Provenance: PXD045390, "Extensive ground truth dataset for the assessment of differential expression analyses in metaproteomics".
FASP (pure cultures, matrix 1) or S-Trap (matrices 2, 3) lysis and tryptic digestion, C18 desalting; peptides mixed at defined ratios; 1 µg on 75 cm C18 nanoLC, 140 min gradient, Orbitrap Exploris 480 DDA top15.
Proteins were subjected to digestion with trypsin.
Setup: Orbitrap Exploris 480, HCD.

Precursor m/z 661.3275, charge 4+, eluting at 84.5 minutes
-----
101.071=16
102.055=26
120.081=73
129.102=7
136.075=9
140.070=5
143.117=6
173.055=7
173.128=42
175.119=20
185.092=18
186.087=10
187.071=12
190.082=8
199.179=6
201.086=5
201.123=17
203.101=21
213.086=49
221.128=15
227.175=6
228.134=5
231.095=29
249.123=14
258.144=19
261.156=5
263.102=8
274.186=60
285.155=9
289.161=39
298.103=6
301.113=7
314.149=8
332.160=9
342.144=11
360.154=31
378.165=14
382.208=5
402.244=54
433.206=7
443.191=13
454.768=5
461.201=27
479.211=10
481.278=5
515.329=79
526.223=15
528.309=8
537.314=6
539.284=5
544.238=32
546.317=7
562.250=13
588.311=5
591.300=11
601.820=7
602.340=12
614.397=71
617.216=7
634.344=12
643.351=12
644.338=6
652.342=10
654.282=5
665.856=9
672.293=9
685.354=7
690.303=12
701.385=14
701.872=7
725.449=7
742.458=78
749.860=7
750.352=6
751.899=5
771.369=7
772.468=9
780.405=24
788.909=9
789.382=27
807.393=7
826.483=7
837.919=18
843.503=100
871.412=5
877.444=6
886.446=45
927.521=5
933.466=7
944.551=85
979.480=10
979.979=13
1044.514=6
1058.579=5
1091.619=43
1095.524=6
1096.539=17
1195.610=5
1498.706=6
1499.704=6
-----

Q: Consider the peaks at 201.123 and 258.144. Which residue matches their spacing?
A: Here the gap is 57.021, a match for glycine (G) with its residue mass of 57.021.

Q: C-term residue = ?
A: R, that is, arginine.

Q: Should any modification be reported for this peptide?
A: No, none to report.

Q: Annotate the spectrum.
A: imm(Q) (101.07); imm(E) (102.06); imm(F) (120.08); imm(Y) (136.08); a2 (173.13); y1 (175.12); b2 (201.12); b3 (258.14); y2 (274.19); internal-GLN (285.16); b6-NH3 (539.28); y15³⁺ (591.30); y9²⁺ (601.82); y10²⁺ (665.86); b7 (685.35); y12²⁺ (751.90); y13²⁺ (780.41); y14²⁺ (837.92); b9 (871.41); y15-H2O²⁺ (877.44); y15²⁺ (886.45); y17²⁺ (979.48); y17²⁺ M+1 (979.98)

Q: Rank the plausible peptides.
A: SLGLNAEGEPDGTAQLYFRPHDVR
Confidence: 0.99
Could also be: -
Likely also present: ETFTTQVLLNR, charge 2, m/z 661.36; its peaks: b2 (231.10); y2 (289.16); b3 (378.17); y3 (402.24); b4 (479.21); y4 (515.33); y5 (614.40); y6 (742.46); y7 (843.50); y8 (944.55); y9 (1091.62)